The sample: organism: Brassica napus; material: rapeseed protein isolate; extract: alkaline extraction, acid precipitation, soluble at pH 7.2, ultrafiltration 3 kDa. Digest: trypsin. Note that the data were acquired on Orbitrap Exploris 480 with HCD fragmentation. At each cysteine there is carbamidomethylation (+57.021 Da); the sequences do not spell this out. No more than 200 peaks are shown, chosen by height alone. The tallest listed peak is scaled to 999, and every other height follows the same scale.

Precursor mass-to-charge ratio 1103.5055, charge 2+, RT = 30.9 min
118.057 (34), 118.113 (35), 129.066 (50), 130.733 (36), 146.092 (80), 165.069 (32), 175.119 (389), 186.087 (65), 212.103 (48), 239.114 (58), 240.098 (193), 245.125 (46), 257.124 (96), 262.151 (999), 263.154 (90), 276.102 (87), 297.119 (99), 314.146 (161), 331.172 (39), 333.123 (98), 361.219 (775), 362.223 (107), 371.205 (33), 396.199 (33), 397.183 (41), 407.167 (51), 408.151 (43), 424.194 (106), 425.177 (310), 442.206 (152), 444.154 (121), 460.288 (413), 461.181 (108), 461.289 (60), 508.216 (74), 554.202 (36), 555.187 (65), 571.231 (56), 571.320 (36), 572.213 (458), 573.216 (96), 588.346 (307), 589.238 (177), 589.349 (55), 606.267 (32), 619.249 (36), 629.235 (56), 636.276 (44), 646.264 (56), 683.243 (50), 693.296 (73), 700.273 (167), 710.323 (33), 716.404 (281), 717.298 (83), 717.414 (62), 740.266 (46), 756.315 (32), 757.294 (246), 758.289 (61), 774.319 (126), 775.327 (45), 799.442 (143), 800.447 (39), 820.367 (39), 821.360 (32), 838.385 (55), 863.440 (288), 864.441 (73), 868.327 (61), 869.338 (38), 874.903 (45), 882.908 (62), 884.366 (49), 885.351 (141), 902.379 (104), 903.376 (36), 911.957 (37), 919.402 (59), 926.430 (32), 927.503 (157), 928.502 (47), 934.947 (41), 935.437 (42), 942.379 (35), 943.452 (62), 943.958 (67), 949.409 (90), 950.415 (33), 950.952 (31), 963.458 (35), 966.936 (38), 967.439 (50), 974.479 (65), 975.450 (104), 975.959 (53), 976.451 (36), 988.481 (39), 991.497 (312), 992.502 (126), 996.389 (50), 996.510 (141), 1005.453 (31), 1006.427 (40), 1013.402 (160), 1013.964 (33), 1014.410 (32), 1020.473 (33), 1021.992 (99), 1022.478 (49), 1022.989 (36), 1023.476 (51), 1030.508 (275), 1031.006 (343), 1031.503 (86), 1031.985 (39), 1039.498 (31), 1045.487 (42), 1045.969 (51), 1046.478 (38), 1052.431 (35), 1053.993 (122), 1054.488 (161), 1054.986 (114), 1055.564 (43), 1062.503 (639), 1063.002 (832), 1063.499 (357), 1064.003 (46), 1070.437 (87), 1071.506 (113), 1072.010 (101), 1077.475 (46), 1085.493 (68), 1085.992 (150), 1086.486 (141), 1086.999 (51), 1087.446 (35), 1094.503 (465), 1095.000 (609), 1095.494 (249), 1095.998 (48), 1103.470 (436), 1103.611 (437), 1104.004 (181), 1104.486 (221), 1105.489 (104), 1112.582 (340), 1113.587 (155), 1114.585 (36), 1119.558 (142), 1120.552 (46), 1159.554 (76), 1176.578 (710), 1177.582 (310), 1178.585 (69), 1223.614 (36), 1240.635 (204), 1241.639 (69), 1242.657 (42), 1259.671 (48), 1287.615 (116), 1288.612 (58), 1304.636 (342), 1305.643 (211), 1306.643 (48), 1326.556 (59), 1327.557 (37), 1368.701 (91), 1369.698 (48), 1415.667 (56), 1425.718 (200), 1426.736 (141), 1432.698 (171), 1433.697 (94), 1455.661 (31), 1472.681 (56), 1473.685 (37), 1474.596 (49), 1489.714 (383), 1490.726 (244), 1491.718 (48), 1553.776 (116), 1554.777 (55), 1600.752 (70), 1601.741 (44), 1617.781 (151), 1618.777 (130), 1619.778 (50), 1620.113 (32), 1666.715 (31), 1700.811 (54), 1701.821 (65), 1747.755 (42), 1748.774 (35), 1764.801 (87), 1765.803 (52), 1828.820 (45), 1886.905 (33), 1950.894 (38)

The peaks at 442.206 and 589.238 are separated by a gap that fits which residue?
Gap of 147.032 observed, consistent with residue mass 147.035 for methionine (M) with oxidation.

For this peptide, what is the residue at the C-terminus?
Arginine, i.e. R.

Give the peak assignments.
175.119 [y1], 186.087 [int. QG], 239.114 [b2-H2O], 240.098 [b2-NH3], 245.125 [y2-NH3], 257.124 [b2], 262.151 [y2], 263.154 [y2 iso1], 276.102 [int. QM(ox)], 297.119 [b3-NH3], 314.146 [b3], 333.123 [int. GQM(ox)], 361.219 [y3], 362.223 [y3 iso1], 424.194 [b4-H2O], 425.177 [b4-NH3], 442.206 [b4], 460.288 [y4], 461.181 [int. QGQM(ox)], 461.289 [y4 iso1], 571.231 [b5-H2O], 571.320 [y5-NH3], 572.213 [b5-NH3], 573.216 [b5-NH3 iso1], 588.346 [y5], 589.238 [b5], 589.349 [y5 iso1], 700.273 [b6-NH3], 710.323 [b7-CH4SO], 716.404 [y6], 717.298 [b6], 717.414 [y6 iso1], 756.315 [b7-H2O], 757.294 [b7-NH3], 774.319 [b7], 775.327 [b7 iso1], 799.442 [y7-CH4SO], 800.447 [y7-CH4SO iso1], 838.385 [b8-CH4SO], 863.440 [y7], 864.441 [y7 iso1], 882.908 [y15^2], 884.366 [b8-H2O], 885.351 [b8-NH3], 902.379 [b8], 903.376 [b8 iso1], 927.503 [y8-CH4SO], 928.502 [y8-CH4SO iso1], 943.452 [y17-CH4SO^2], 943.958 [y17-CH4SO^2 iso1], 966.936 [y17-NH3^2], 967.439 [y17-NH3^2 iso1], 974.479 [y8-NH3], 975.450 [y17^2], 975.959 [y17^2 iso1], 991.497 [y8], 992.502 [y8 iso1], 1013.402 [b9-NH3], 1014.410 [b9-NH3 iso1], 1055.564 [y9-CH4SO], 1070.437 [b10-NH3], 1071.506 [precursor-CH4SO^2], 1072.010 [precursor-CH4SO^2 iso1], 1094.503 [precursor-H2O^2], 1095.000 [precursor-H2O^2 iso1], 1095.494 [precursor-H2O^2 iso2], 1095.998 [precursor-H2O^2 iso3], 1112.582 [y10-CH4SO], 1113.587 [y10-CH4SO iso1], 1114.585 [y10-CH4SO iso2], 1119.558 [y9], 1120.552 [y9 iso1], 1159.554 [y10-NH3], 1176.578 [y10], 1177.582 [y10 iso1], 1178.585 [y10 iso2], 1240.635 [y11-CH4SO], 1241.639 [y11-CH4SO iso1], 1287.615 [y11-NH3], 1288.612 [y11-NH3 iso1], 1304.636 [y11], 1305.643 [y11 iso1], 1306.643 [y11 iso2], 1326.556 [b12-NH3], 1327.557 [b12-NH3 iso1], 1368.701 [y12-CH4SO], 1369.698 [y12-CH4SO iso1], 1415.667 [y12-NH3], 1425.718 [y13-CH4SO], 1432.698 [y12], 1433.697 [y12 iso1], 1472.681 [y13-NH3], 1473.685 [y13-NH3 iso1], 1489.714 [y13], 1490.726 [y13 iso1], 1491.718 [y13 iso2], 1553.776 [y14-CH4SO], 1554.777 [y14-CH4SO iso1], 1600.752 [y14-NH3], 1601.741 [y14-NH3 iso1], 1617.781 [y14], 1618.777 [y14 iso1], 1619.778 [y14 iso2], 1700.811 [y15-CH4SO], 1701.821 [y15-CH4SO iso1], 1764.801 [y15], 1765.803 [y15 iso1]

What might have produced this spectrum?
QQGQM(ox)QGQQGQQM(ox)QQVVSR, probability 0.99

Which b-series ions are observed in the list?
b2, b3, b4, b5, b6, b7 and b8.

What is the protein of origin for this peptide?
Bifunctional inhibitor/plant lipid transfer protein/seed storage helical domain-containing protein (HID58_001665, A0ABQ8EK46, Brassica napus), residues 133 to 151.

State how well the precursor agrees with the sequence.
The computed m/z is 1103.5080; the error is therefore -2.3 ppm.